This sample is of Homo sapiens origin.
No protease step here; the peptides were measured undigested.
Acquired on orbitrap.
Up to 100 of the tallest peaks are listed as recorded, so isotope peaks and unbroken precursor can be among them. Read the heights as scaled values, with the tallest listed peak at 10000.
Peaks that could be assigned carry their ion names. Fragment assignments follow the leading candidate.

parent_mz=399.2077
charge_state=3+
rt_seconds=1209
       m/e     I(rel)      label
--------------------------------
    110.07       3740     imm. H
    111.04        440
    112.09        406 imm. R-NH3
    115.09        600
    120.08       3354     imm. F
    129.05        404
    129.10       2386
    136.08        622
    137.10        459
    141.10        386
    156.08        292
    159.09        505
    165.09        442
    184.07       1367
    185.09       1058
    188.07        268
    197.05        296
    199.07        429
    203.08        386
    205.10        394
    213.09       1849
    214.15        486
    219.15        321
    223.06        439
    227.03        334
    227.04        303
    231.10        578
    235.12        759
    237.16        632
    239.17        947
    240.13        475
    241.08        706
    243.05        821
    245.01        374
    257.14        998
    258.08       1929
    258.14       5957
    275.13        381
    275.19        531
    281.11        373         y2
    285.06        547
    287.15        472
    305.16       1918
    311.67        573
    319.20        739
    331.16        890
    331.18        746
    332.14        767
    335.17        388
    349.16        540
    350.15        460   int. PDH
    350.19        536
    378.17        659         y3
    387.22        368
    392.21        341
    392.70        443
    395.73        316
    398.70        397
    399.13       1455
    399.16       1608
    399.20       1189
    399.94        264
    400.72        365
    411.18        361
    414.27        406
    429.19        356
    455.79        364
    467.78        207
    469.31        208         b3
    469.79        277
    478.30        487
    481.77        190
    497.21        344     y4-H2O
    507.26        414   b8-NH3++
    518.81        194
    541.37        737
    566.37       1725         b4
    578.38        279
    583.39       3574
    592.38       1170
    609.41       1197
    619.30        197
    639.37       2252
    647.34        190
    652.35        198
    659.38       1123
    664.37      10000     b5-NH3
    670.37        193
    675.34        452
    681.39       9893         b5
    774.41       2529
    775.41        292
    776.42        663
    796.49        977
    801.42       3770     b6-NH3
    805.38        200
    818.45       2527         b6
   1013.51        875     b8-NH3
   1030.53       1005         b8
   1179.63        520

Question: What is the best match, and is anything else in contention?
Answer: RRRPDHPDF
Estimated probability: 99%